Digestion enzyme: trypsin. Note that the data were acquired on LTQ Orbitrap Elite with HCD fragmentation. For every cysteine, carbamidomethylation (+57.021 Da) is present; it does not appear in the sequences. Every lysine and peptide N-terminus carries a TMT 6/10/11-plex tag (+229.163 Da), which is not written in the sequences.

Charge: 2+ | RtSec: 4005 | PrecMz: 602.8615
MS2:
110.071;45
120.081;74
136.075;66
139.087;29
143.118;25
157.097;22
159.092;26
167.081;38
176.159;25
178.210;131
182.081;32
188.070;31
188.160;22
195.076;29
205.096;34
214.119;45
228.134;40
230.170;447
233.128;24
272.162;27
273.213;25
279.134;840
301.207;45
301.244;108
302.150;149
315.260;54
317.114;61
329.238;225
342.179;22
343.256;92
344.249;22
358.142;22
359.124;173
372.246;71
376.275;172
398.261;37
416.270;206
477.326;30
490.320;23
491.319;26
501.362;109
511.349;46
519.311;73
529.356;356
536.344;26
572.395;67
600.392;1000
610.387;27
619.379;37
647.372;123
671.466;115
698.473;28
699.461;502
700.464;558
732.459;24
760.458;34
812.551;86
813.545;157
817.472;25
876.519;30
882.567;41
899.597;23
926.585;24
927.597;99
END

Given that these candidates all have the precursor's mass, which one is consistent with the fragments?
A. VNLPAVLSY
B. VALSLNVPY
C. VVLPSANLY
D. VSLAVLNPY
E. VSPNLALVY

Choose D, VSLAVLNPY. How many b and y ions does each candidate match? 2 for A, 5 for B, 2 for C, 9 for D and 3 for E.

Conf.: firm, 99%
Annotated peaks:
136.08  immonium Y
182.08  y1
228.13  internal-LN
230.17  tag ion
272.16  internal-SLA
279.13  y2
301.24  a1
329.24  b1
398.26  b2-18
416.27  b2
501.36  a3
511.35  b3-18
529.36  b3
572.40  a4
600.39  b4
671.47  a5
699.46  b5
812.55  b6
926.59  b7